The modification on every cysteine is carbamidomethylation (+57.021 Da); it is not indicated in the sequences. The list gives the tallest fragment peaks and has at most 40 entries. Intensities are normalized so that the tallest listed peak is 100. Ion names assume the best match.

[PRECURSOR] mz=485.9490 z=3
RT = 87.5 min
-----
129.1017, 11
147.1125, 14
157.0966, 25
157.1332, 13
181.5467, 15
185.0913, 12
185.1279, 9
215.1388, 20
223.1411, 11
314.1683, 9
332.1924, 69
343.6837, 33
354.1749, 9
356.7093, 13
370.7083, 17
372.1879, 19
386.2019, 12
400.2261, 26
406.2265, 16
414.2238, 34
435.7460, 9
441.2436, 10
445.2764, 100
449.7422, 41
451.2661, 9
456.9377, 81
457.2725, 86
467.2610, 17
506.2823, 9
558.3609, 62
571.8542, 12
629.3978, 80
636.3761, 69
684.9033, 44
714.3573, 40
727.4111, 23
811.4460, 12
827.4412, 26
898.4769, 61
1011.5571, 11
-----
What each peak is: 129.10 y1-H2O, 147.11 y1, 157.10 a2, 157.13 internal LA-CO, 185.09 b2, 185.13 internal LA, 223.14 y5(2+), 332.19 y4, 414.22 b7(2+), 445.28 y5, 449.74 b8(2+), 456.94 y13(3+), 457.27 y13(3+) M+1, 506.28 b9(2+), 558.36 y6, 571.85 y11(2+), 629.40 y7, 636.38 y12(2+), 684.90 y13(2+), 714.36 b6, 827.44 b7, 898.48 b8, 1011.56 b9
Top hit: SPERPFLAILGGAK (confidence 0.99)
Modifications: none
Monoisotopic mass: 1454.8245 Da
Share of listed intensity explained: 77%
Backbone bonds with an ion: 9 of 13
Source protein: Phosphoglycerate kinase 1 (Pgk1, P09411)
Protein positions: 203-216
Measured neutral mass: 1454.825 Da

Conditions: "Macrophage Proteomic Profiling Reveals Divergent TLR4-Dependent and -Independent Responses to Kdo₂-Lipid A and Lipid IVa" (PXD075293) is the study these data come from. Taxon: Mus musculus. Enzymatic digestion was performed using trypsin. Fragmentation: HCD; instrument: LTQ Orbitrap Elite.